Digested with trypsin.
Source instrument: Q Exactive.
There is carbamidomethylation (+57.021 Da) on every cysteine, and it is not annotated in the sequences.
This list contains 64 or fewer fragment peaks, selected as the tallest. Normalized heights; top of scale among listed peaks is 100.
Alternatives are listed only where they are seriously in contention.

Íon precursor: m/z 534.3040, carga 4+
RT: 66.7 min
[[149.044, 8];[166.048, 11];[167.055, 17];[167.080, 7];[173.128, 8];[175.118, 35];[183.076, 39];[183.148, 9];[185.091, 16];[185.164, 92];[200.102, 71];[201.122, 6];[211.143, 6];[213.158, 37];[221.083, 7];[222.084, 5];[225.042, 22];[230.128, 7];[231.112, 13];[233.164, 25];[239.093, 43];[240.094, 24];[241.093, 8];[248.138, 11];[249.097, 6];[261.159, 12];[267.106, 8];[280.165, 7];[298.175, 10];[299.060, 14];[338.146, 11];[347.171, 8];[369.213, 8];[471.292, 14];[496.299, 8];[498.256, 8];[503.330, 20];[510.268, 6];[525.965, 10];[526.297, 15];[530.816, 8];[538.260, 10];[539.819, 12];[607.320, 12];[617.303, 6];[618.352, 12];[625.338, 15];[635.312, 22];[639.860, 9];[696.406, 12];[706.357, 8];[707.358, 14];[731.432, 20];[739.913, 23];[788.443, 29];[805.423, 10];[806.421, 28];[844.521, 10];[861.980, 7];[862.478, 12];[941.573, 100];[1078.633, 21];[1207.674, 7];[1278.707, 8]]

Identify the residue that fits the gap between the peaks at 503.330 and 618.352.
The gap equals 115.022 and corresponds to aspartate (D), which has a residue mass of 115.027.

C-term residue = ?
R, arginine.

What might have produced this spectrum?
* VIAQFPSIAEHPLIDTVKR (confidence 99%)

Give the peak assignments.
175.118: y(1)
503.330: y(4)
618.352: y(5)
731.432: y(6)
844.521: y(7)
941.573: y(8)
471.292: y(8)²⁺
1078.633: y(9)
539.819: y(9)²⁺
1207.674: y(10)
1278.707: y(11)
639.860: y(11)²⁺
696.406: y(12)²⁺
739.913: y(13)²⁺
788.443: y(14)²⁺
525.965: y(14)³⁺
861.980: y(15)²⁺
213.158: b(2)
530.816: y(9)-H2O²⁺
185.164: a(2)
167.080: internal-PS-H2O
173.128: internal-SI-CO
183.148: internal-PL-CO
185.091: internal-PS
200.102: internal-AQ
201.122: internal-SI
211.143: internal-PL
249.097: internal-EH-H2O
267.106: internal-EH
280.165: internal-PSI-H2O
298.175: internal-PSI
338.146: internal-AEH
347.171: internal-AQF
369.213: internal-PSIA
498.256: internal-PSIAE
635.312: internal-PSIAEH
526.297: y(14)³⁺ M+1
862.478: y(15)²⁺ M+1

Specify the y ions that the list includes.
y1, y4, y5, y6, y7, y8, y9, y10, y11, y12, y13, y14 and y15.